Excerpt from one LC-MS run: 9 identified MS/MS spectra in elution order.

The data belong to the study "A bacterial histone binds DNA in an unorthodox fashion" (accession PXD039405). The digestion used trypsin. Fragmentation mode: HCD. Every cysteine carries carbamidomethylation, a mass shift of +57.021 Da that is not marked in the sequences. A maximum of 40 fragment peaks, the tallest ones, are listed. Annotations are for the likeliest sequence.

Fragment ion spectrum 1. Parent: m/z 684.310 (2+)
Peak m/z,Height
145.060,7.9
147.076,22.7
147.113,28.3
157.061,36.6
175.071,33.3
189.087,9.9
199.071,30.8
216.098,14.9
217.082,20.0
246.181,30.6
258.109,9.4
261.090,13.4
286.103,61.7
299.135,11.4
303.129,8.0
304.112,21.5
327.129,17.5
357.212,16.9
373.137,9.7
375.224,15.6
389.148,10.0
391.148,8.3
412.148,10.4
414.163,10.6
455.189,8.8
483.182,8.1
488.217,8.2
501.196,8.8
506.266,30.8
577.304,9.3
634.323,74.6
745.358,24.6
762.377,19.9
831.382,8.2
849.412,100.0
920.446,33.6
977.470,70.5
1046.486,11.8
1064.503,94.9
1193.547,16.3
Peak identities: 147.113 y1, 246.181 y2, 375.224 y3, 506.266 y4, 577.304 y5, 634.323 y6, 762.377 y7, 849.412 y8, 920.446 y9, 977.470 y10, 1064.503 y11, 1193.547 y12, 175.071 b2, 304.112 b3, 391.148 b4, 357.212 y3-H2O, 745.358 y7-NH3, 1046.486 y11-H2O, 157.061 b2-H2O, 286.103 b3-H2O, 373.137 b4-H2O, 501.196 b6-H2O, 147.076 a2, 145.060 internal SG, 189.087 internal SE-CO, 199.071 internal SE-H2O, 216.098 internal SQ, 217.082 internal SE, 261.090 internal ME, 303.129 internal SGAS, 389.148 internal GAME
Peptide matches:
1. SSESGASQGAMEVK | confident
Calculated mass: 1366.6035 Da
Bonds covered: 12 of 13
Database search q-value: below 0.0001
Measured neutral mass: 1366.605 Da

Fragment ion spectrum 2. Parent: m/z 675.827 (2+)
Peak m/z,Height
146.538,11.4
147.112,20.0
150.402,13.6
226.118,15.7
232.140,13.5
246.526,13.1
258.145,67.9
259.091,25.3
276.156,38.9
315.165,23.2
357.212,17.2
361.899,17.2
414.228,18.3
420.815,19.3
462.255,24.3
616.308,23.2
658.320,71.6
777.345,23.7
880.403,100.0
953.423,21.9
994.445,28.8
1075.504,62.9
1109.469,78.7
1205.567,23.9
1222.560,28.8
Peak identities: 147.112 y1, 276.156 y2, 880.403 y8, 994.445 y9, 1109.469 y10, 1222.560 y11, 357.212 b3, 1075.504 b10, 258.145 y2-H2O
Peptide matches:
1. KIDNPSSFADEK | probable
Calculated mass: 1349.6463 Da
Bonds covered: 6 of 11
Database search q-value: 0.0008
Measured neutral mass: 1349.639 Da

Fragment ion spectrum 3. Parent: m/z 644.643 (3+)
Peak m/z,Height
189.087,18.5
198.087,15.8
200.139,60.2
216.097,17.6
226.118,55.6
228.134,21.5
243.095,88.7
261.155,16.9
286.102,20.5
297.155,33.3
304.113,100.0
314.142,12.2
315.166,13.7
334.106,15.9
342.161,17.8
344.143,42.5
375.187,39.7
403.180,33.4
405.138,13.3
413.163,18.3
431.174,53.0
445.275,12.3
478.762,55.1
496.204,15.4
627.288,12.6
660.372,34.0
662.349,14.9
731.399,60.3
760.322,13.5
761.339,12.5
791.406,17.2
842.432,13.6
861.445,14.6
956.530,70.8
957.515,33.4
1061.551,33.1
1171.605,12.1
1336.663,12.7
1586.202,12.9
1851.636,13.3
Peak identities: 261.155 y2, 445.275 y4, 660.372 y6, 731.399 y7, 956.530 y9, 478.762 y9^2, 228.134 b2, 760.322 b7, 842.432 y8-NH3, 200.139 a2, 315.166 a3, 297.155 internal PQA, 334.106 internal DAM(ox)
Peptide matches:
1. NIDAM(ox)AQSEPQASQAINK | probable
Calculated mass: 1930.9055 Da
Bonds covered: 7 of 17
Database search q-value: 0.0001
Measured neutral mass: 1930.907 Da

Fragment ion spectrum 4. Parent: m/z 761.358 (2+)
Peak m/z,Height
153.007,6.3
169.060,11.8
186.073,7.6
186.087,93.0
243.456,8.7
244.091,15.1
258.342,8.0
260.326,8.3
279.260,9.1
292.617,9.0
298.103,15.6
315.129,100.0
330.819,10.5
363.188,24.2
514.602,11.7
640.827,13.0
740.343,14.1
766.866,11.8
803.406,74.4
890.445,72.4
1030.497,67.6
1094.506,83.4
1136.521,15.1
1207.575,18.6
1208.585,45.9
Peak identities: 363.188 y3, 803.406 y7, 890.445 y8, 1094.506 y10, 1207.575 y11, 186.087 b2, 315.129 b3, 1030.497 y10-CH4SO, 169.060 b2-NH3, 298.103 b3-NH3, 244.091 internal NE
Peptide matches:
1. ANELGM(ox)SPTELSEK | probable
Calculated mass: 1520.7028 Da
Bonds covered: 6 of 13
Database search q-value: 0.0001
Measured neutral mass: 1520.701 Da

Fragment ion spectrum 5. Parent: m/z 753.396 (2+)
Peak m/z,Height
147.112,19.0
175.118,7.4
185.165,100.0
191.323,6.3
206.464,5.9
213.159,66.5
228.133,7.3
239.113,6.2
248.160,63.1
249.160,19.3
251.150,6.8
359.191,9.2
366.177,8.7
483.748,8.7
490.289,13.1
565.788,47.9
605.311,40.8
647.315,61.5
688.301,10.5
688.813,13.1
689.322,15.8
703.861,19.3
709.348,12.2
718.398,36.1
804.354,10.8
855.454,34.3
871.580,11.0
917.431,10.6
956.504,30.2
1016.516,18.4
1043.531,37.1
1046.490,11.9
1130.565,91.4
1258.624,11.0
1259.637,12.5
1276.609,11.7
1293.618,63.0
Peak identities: 147.112 y1, 248.160 y2, 490.289 y4, 605.311 y5, 718.398 y6, 855.454 y7, 956.504 y8, 1043.531 y9, 1130.565 y10, 565.788 y10^2, 1293.618 y11, 647.315 y11^2, 703.861 y12^2, 213.159 b2, 1016.516 b9, 1258.624 b11, 359.191 y3-H2O, 1276.609 y11-NH3, 185.165 a2, 239.113 internal TH, 251.150 internal HL, 366.177 internal HLD, 1259.637 b11 iso1
Peptide matches:
1. VLYSSTHLDLETK | confident
Calculated mass: 1504.7773 Da
Bonds covered: 11 of 12
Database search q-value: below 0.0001
Measured neutral mass: 1504.777 Da

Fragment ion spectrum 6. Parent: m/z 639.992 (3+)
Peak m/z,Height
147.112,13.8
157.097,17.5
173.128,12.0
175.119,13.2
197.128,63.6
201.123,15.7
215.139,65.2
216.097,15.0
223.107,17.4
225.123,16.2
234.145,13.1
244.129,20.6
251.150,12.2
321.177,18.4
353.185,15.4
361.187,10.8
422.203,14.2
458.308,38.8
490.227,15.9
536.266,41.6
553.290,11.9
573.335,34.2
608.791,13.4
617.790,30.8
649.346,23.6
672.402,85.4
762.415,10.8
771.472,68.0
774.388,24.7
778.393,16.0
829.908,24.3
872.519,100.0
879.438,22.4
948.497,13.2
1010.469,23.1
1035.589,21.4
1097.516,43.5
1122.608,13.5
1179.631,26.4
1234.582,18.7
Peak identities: 147.112 y1, 234.145 y2, 321.177 y3, 225.123 y4^2, 536.266 y5, 649.346 y6, 778.393 y7, 879.438 y8, 1010.469 y9, 1097.516 y10, 1234.582 y11, 617.790 y11^2, 774.388 y14^2, 608.791 y11-H2O^2, 829.908 y15-NH3^2, 353.185 b3-H2O, 553.290 b5-H2O, 215.139 a2, 173.128 internal SL-CO, 201.123 internal SL, 216.097 internal QS, 251.150 internal IH
Peptide matches:
1. EIQSLIHSMTEISQSSK | confident
Calculated mass: 1916.9513 Da
Bonds covered: 12 of 16
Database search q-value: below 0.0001
Measured neutral mass: 1916.954 Da

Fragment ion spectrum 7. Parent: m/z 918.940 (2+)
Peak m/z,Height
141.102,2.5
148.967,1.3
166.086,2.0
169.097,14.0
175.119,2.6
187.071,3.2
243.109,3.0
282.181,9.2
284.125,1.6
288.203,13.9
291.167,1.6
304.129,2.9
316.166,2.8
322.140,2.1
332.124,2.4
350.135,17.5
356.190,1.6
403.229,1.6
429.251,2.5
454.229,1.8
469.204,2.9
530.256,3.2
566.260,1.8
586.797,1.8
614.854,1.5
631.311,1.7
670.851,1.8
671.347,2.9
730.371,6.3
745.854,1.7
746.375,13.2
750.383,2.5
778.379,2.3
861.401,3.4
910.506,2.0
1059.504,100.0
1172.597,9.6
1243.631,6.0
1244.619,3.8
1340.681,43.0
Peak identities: 175.119 y1, 288.203 y2, 403.229 y3, 746.375 y6, 861.401 y7, 1059.504 y9, 530.256 y9^2, 1172.597 y10, 586.797 y10^2, 1243.631 y11, 1340.681 y12, 670.851 y12^2, 187.071 b2, 350.135 b3, 778.379 b7, 332.124 b3-H2O, 322.140 a3, 750.383 a7, 141.102 internal PA-CO, 169.097 internal PA, 282.181 internal PAL, 316.166 internal FPA, 429.251 internal FPAL, 671.347 y12^2 iso1
Peptide matches:
1. EGYFPALPTDSQQDLR | confident
Calculated mass: 1835.8690 Da
Bonds covered: 11 of 15
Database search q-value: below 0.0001
Measured neutral mass: 1835.865 Da

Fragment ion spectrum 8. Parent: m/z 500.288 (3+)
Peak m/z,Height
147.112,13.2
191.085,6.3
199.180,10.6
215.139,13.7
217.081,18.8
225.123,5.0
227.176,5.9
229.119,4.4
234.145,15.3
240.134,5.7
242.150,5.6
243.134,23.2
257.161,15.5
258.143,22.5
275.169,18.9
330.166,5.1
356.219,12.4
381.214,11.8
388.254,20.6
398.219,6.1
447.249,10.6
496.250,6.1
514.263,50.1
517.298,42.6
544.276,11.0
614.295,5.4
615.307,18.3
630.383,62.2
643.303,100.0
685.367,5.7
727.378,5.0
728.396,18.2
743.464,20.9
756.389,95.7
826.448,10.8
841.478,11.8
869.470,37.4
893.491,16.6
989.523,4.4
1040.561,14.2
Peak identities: 147.112 y1, 275.169 y2, 388.254 y3, 517.298 y4, 630.383 y5, 743.464 y6, 514.263 b4, 643.303 b5, 756.389 b6, 869.470 b7, 257.161 y2-H2O, 258.143 y2-NH3, 496.250 b4-H2O, 615.307 a5, 728.396 a6, 841.478 a7, 199.180 internal LL-CO, 215.139 internal EL-CO, 225.123 internal EL-H2O, 227.176 internal LL, 229.119 internal LD, 242.150 internal IQ, 243.134 internal EL, 356.219 internal ELL
Peptide matches:
1. ERLDELLIEIQK | confident
Calculated mass: 1497.8403 Da
Bonds covered: 8 of 11
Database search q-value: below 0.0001
Measured neutral mass: 1497.842 Da

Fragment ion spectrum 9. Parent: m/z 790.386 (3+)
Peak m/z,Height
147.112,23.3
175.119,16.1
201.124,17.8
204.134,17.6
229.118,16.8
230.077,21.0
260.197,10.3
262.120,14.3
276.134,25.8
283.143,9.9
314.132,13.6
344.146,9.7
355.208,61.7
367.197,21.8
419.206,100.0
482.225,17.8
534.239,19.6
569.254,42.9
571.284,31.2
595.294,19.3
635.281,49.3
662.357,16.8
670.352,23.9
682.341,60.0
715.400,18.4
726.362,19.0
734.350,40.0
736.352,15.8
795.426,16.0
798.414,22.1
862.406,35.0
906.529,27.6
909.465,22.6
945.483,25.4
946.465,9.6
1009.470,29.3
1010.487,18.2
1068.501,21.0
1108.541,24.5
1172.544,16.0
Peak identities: 175.119 y1, 419.206 y3, 534.239 y4, 635.281 y5, 734.350 y6, 862.406 y7, 1009.470 y8, 1172.544 y9, 230.077 b2, 355.208 y3-CH4SO, 571.284 y5-CH4SO, 670.352 y6-CH4SO, 798.414 y7-CH4SO, 945.483 y8-CH4SO, 1108.541 y9-CH4SO, 314.132 internal TDP
Peptide matches:
1. DNTQLQVDGILYFQVTDPM(ox)R | probable
Calculated mass: 2368.1369 Da
Bonds covered: 9 of 19
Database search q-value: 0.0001
Measured neutral mass: 2368.136 Da